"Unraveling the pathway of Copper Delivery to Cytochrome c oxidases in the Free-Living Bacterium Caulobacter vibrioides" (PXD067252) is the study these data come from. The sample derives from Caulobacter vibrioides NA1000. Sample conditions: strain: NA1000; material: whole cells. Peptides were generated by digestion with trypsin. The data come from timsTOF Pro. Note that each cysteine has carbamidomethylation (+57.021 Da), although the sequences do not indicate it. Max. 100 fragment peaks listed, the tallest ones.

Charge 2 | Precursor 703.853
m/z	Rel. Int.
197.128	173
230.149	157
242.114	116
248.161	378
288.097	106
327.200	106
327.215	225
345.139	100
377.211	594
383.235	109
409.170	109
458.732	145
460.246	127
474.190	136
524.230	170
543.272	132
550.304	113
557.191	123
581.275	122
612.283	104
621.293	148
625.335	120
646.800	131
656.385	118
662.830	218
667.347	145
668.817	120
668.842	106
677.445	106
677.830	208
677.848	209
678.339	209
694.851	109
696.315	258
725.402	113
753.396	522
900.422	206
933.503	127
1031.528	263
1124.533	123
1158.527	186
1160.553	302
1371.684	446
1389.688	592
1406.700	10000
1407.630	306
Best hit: VRAPGSGQYNETK - good
PTMs: none
Explained intensity: 67%
Bonds covered: 5 of 12
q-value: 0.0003
Taxon: Caulobacter vibrioides
Precursor neutral mass: 1405.691 Da
Stretches of unproven order: V1-A3, P4-G7, N10-E11, T12-K13
Marked peaks: 1406.700 (precursor), 377.211 (b(8) 2+), 753.396 (b(8)), 248.161 (y(2)), 327.215 (b(3)), 230.149 (y(2)-H2O), 458.732 (b(9) 2+), 625.335 (b(7)), 550.304 (b(6)-H2O), 725.402 (a(8)), 694.851 (precursor-H2O 2+)